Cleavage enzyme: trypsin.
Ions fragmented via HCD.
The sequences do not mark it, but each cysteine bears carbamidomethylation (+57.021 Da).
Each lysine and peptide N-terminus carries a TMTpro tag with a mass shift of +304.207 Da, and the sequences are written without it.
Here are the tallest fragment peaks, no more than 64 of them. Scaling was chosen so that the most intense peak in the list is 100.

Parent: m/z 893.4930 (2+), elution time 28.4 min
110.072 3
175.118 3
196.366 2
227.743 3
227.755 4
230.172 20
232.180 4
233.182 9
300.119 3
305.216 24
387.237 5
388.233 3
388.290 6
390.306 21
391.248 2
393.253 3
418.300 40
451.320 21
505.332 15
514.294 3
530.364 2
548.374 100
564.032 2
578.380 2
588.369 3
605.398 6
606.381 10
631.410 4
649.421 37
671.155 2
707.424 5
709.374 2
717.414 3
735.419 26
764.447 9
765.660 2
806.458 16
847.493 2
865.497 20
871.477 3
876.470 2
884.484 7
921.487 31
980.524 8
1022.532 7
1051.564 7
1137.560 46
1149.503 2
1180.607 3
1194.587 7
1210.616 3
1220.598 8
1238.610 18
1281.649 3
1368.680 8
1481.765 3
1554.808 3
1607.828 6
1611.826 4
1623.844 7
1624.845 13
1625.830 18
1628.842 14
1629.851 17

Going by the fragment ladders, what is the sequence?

The neutral mass of the precursor (m/z 893.4930, 2+) is 1784.971 Da.

Take water plus a proton (19.018) as the start and read the y series from the C-terminus:
y1 451.320: +432.302 = K(+304.21)
y2 548.374: +97.054 = P
y3 649.421: +101.047 = T
y4 764.447: +115.026 = D
y5 865.497: +101.050 = T
y6 980.524: +115.027 = D
y7 1051.564: +71.040 = A
y8 1180.607: +129.043 = E
y9 1281.649: +101.042 = T
y10 1368.680: +87.031 = S
Going from the last y ion to the whole peptide (MH+): 417.30 = L/I with the terminal +304.21

b series read N-terminus first; origin at a proton (1.007):
b1 418.300: +417.293 = L/I with the terminal +304.21
b2 505.332: +87.032 = S
b3 606.381: +101.049 = T
b4 735.419: +129.038 = E
b5 806.458: +71.039 = A
b6 921.487: +115.029 = D
b7 1022.532: +101.045 = T
b8 1137.560: +115.028 = D
b9 1238.610: +101.050 = T
From the last b ion to the whole peptide (MH+, less water): 529.36 = possibly K(+304.21) + P

This spectrum was matched to LSTEADTDTPK, which has a computed mass of 1784.965 Da. The masses do not tell L from I, so that choice is not read from the ladders.

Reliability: 0.99
Assigned peaks: cleaved tag = 305.216 | a1 = 390.306 | b1 = 418.300 | y1 = 451.320 | b2 = 505.332 | y2-H2O = 530.364 | y2 = 548.374 | a3 = 578.380 | b3-H2O = 588.369 | b3 = 606.381 | y3-H2O = 631.410 | y3 = 649.421 | a4 = 707.424 | b4-H2O = 717.414 | b4 = 735.419 | y4 = 764.447 | b5 = 806.458 | y5-H2O = 847.493 | y5 = 865.497 | prec-H2O++ = 884.484 | b6 = 921.487 | y6 = 980.524 | b7 = 1022.532 | y7 = 1051.564 | b8 = 1137.560 | y8 = 1180.607 | a9 = 1210.616 | b9-H2O = 1220.598 | b9 = 1238.610 | y9 = 1281.649 | y10 = 1368.680